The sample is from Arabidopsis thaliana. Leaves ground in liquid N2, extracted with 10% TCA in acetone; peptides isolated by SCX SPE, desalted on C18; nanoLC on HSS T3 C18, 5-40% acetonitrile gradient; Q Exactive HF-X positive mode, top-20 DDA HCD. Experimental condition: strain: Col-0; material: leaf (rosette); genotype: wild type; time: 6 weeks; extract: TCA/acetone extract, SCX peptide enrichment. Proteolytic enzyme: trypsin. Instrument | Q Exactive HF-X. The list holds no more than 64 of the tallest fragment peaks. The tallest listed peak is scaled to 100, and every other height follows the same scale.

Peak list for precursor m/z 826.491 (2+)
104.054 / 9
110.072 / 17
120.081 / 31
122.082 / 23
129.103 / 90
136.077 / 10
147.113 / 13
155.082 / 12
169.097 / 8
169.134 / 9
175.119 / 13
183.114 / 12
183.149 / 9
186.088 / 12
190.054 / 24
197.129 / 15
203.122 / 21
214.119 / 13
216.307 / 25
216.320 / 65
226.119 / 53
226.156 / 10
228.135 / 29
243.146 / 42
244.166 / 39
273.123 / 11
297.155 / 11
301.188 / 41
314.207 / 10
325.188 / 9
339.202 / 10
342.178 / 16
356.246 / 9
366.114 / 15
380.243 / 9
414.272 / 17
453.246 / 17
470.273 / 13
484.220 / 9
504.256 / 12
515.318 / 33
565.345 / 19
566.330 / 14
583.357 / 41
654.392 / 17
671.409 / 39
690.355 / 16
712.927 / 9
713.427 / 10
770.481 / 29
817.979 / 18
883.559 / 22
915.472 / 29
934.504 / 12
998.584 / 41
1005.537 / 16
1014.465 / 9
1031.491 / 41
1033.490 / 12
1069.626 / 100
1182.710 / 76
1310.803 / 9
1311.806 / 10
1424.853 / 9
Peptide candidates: {"AGVNKLADLVGVTLGPK": 0.99}
Calculated monoisotopic mass: 1650.9669 Da
Bonds covered: 13 of 16
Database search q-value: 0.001
Ions assigned:
m/z 129.103: y1-H2O
m/z 147.113: y1
m/z 155.082: int(GP)
m/z 214.119: int(VN)
m/z 226.156: y2-H2O
m/z 228.135: b3
m/z 243.146: int(NK)
m/z 244.166: y2
m/z 301.188: y3
m/z 314.207: int(VTL)
m/z 342.178: b4
m/z 414.272: y4
m/z 453.246: b5-NH3
m/z 470.273: b5
m/z 515.318: y5
m/z 565.345: b6-H2O
m/z 566.330: b6-NH3
m/z 583.357: b6
m/z 654.392: b7
m/z 671.409: y7
m/z 712.927: y14 2+
m/z 713.427: y14 2+ iso1
m/z 770.481: y8
m/z 817.979: p-NH3 2+
m/z 883.559: y9
m/z 998.584: y10
m/z 1069.626: y11
m/z 1182.710: y12
m/z 1310.803: y13
m/z 1311.806: y13 iso1
m/z 1424.853: y14